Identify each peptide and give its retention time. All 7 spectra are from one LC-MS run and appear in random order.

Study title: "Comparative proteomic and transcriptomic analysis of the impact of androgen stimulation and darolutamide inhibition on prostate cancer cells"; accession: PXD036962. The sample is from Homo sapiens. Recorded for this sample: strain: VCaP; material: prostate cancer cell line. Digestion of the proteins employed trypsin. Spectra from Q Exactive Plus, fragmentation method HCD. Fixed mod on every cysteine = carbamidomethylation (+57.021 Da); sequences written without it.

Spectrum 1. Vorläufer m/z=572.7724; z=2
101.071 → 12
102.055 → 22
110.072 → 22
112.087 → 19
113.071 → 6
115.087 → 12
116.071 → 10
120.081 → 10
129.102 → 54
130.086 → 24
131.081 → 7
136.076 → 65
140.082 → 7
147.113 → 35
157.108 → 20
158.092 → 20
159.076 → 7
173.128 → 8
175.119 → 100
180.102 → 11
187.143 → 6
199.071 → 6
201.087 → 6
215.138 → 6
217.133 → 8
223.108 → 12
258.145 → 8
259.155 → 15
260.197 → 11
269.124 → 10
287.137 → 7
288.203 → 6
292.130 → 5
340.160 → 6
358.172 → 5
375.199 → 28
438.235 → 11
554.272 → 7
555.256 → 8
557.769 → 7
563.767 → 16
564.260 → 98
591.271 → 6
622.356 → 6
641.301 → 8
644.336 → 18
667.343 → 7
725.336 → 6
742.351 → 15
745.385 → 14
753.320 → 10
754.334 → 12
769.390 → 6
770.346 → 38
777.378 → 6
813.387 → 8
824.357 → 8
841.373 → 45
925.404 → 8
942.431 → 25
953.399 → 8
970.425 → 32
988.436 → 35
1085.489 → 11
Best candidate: RFSYSEAER [0.99]
Fragment annotation: y_1 175.119; parent-NH3++ 564.260; Imm-Y 136.076; b_6 770.346; y_8 988.436; b_8 970.425; y_3 375.199; a_8 942.431; Imm-E 102.055; y_1-NH3 158.092; y_1-H2O 157.108; Imm-R-NH3 112.087; parent-H2O++ 563.767; a_6 742.351; y_6 754.334; b_6-NH3 753.320; b_4-NH3++ 269.124; Imm-F 120.081; b_8-NH3 953.399; b_7-NH3 824.357; b_5 641.301; b_4 554.272; y_2-NH3 287.137; y_5 591.271; int(EA) 201.087; y_3-NH3 358.172
Retention time: 28.1 min

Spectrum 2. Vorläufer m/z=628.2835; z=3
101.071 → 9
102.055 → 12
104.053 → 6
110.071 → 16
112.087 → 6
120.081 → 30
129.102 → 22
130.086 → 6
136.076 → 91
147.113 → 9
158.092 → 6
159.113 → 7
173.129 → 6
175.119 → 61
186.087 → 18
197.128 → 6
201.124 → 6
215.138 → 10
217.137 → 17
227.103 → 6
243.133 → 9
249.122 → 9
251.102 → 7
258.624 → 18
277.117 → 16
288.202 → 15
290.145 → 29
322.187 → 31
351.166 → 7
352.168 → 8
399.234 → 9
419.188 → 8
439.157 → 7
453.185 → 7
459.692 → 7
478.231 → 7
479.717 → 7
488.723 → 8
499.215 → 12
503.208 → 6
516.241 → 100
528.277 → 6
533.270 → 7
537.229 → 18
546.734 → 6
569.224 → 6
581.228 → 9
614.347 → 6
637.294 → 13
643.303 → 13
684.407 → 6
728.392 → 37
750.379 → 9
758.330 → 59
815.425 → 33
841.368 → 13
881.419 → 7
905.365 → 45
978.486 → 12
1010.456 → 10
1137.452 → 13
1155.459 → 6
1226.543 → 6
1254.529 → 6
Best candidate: RLEEDDM(+15.99)YSVLPEDR [0.90]
Fragment annotation: y_4 516.241; Imm-Y 136.076; y_1 175.119; b_6 758.330; b_7 905.365; y_6 728.392; y_7 815.425; y_2 290.145; y_4++ 258.624; b_5 643.303; b_7-CH4SO 841.368; b_9-H2O 1137.452; y_8 978.486; y_4-NH3 499.215; Imm-E 102.055; int(LE-CO) 215.138; int(LE) 243.133; b_3 399.234; y_3 419.188; b_7++ 453.185; int(YS) 251.102; b_9-H2O++ 569.224; Imm-R-NH3 112.087; y_1-NH3 158.092; b_10 1254.529; Imm-M 104.053; b_9 1155.459; b_4 528.277; int(PE) 227.103
Retention time: 49.1 min

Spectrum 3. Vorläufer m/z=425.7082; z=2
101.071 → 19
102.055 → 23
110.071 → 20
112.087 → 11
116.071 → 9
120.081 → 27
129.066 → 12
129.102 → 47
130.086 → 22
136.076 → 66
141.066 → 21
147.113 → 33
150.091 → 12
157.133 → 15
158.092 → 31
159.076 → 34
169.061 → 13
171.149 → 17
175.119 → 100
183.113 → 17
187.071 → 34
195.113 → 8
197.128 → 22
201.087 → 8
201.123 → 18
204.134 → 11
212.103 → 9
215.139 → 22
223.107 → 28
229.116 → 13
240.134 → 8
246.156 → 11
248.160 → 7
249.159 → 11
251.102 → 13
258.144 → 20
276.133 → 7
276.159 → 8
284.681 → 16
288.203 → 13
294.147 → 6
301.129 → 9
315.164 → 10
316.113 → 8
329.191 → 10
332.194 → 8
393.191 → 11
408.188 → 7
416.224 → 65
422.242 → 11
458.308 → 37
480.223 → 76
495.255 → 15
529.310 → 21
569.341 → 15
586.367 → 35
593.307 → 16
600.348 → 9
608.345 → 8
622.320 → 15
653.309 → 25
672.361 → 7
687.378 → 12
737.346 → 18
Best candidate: EGALSM(+15.99)AR [0.99]
Fragment annotation: y_1 175.119; y_4 480.223; y_4-CH4SO 416.224; b_2 187.071; a_2 159.076; y_1-NH3 158.092; a_1 102.055; y_5-CH4SO 529.310; y_5 593.307; b_2-H2O 169.061; y_2 246.156; y_3 393.191; Imm-R-NH3 112.087; y_3-CH4SO 329.191; y_6-CH4SO 600.348
Retention time: 33.6 min

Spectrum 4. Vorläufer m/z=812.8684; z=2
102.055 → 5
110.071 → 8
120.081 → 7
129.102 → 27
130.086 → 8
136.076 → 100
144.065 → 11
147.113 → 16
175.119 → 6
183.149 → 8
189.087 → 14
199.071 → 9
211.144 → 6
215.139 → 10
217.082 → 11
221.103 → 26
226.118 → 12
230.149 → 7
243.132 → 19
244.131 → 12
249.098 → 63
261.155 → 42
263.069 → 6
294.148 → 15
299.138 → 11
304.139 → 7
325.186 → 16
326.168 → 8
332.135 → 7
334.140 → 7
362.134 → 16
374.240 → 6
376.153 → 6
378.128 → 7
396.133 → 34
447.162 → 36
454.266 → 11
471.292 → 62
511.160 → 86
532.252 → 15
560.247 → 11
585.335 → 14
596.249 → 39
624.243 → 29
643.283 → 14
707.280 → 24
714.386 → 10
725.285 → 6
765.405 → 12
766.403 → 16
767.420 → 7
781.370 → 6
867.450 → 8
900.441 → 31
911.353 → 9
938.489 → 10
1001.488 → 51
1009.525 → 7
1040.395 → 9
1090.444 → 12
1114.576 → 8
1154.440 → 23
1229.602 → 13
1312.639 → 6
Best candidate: (-17.03)-QHM(+15.99)DITGEENPLNK [0.99]
Fragment annotation: b_4 511.160; b_2 249.098; y_4 471.292; y_9 1001.488; y_2 261.155; a_5 596.249; b_4-CH4SO 447.162; b_3 396.133; y_8 900.441; b_5 624.243; y_1-H2O 129.102; a_2 221.103; b_6-H2O 707.280; b_10 1154.440; int(NPL) 325.186; y_1 147.113; y_5 585.335; y_11 1229.602; y_2-NH3 244.131; b_10-CH4SO 1090.444; y_4-NH3 454.266; b_5-CH4SO 560.247; int(IT) 215.139; b_8 911.353; b_9 1040.395; y_1-NH3 130.086; int(PL-CO) 183.149; y_10 1114.576; Imm-H 110.071; b_3-CH4SO 332.135; int(M(+15.99)D) 263.069; y_12-CH4SO 1312.639; y_3 374.240; b_6 725.285; int(PL) 211.144; int(M(+15.99)DI) 376.153; Imm-E 102.055
Retention time: 43.7 min

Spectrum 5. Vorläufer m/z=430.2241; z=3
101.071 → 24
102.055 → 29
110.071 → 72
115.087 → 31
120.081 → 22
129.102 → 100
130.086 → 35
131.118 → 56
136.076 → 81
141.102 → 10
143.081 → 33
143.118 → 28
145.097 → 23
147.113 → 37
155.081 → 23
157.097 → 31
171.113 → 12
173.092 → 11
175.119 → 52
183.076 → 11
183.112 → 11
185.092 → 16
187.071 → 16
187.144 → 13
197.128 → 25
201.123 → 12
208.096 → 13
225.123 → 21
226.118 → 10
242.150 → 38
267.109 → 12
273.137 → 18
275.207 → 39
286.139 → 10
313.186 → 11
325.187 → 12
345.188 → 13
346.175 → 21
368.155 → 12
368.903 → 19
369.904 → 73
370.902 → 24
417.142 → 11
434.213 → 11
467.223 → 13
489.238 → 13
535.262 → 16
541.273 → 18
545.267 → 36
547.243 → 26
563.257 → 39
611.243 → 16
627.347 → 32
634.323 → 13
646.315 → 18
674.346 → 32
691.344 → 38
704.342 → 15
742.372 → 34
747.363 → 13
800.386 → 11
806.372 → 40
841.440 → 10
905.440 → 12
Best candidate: LQAAVDGPM(+15.99)DKK [0.99]
Fragment annotation: y_1-H2O 129.102; y_7 806.372; y_2 275.207; y_6 691.344; b_2 242.150; y_1 147.113; y_1-NH3 130.086; y_7-CH4SO 742.372; y_6-CH4SO 627.347; Imm-Q 101.071; b_2-NH3 225.123; y_6++ 346.175; y_5 634.323; y_8 905.440; int(DGPM(+15.99)) 417.142; b_3 313.186; int(AVD) 286.139; y_8-CH4SO 841.440
Retention time: 23.5 min

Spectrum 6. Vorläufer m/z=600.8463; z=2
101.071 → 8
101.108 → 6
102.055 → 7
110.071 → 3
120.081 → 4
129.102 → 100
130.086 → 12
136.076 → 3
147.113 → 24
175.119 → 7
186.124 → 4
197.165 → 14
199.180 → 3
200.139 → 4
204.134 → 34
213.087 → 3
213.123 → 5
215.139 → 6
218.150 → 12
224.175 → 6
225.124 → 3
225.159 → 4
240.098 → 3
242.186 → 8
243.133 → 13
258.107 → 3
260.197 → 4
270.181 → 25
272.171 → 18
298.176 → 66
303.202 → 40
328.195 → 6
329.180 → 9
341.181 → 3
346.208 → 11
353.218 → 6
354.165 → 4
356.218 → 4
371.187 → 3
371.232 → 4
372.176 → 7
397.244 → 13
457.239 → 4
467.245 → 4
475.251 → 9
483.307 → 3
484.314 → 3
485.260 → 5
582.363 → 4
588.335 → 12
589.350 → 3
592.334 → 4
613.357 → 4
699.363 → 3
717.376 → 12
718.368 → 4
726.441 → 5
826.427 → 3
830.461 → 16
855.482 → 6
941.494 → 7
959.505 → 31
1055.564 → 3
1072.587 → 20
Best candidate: KLELELEQAK [0.99]
Fragment annotation: y_1-H2O 129.102; b_5-H2O++ 298.176; y_8 959.505; y_1 147.113; y_9 1072.587; y_7 830.461; int(LE) 243.133; y_2 218.150; y_1-NH3 130.086; y_5 588.335; y_6 717.376; y_3 346.208; y_4 475.251; y_3-NH3 329.180; b_2 242.186; Imm-Q 101.071; int(ELE) 372.176; y_8-H2O 941.494; Imm-E 102.055; a_1 101.108; y_3-H2O 328.195; b_7 855.482; b_3-H2O 353.218; b_2-H2O 224.175; int(LE-CO) 215.139; b_6 726.441; int(LELE) 485.260; int(LEL) 356.218; int(ELE-H2O) 354.165; parent-NH3++ 592.334; b_2-NH3 225.159; b_5 613.357; b_3 371.232; y_2-H2O 200.139; y_4-H2O 457.239; b_4 484.314; int(LE-H2O) 225.124; int(EQ) 258.107; y_6-H2O 699.363; int(EQ-H2O) 240.098; y_9-NH3 1055.564
Retention time: 48.0 min

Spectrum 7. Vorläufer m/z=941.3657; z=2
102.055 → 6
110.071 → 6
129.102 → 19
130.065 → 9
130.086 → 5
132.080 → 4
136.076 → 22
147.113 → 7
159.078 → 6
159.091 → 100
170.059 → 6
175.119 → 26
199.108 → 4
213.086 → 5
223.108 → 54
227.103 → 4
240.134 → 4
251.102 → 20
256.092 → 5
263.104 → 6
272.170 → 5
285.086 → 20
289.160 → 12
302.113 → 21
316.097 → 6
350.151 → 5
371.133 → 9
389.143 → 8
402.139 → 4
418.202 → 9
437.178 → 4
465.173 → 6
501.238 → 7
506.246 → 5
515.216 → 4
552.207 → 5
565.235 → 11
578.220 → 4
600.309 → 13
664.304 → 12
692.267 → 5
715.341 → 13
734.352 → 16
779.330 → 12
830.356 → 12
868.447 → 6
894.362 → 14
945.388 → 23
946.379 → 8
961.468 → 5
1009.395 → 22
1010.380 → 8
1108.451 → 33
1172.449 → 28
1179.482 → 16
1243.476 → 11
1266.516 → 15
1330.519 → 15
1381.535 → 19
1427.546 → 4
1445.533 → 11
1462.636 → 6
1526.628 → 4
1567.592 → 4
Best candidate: SYWDSAYDDDVM(+15.99)ENR [0.99]
Fragment annotation: Imm-W 159.091; a_2 223.108; y_9-CH4SO 1108.451; y_9 1172.449; y_1 175.119; y_8-CH4SO 945.388; y_8 1009.395; Imm-Y 136.076; int(WD) 302.113; b_2 251.102; y_12-CH4SO 1381.535; y_10-CH4SO 1179.482; y_11 1330.519; y_11-CH4SO 1266.516; y_7 894.362; y_5-CH4SO 600.309; y_7-CH4SO 830.356; y_5 664.304; y_2 289.160; y_6 779.330; y_10 1243.476; y_12 1445.533; y_4 565.235; int(WDS-H2O) 371.133; y_3 418.202; int(WDS) 389.143; y_4-CH4SO 501.238; Imm-E 102.055; int(YWD) 465.173; b_6-H2O 692.267; b_4 552.207; int(YW) 350.151; b_3 437.178; y_9-NH3++ 578.220; y_12-H2O 1427.546
Retention time: 54.3 min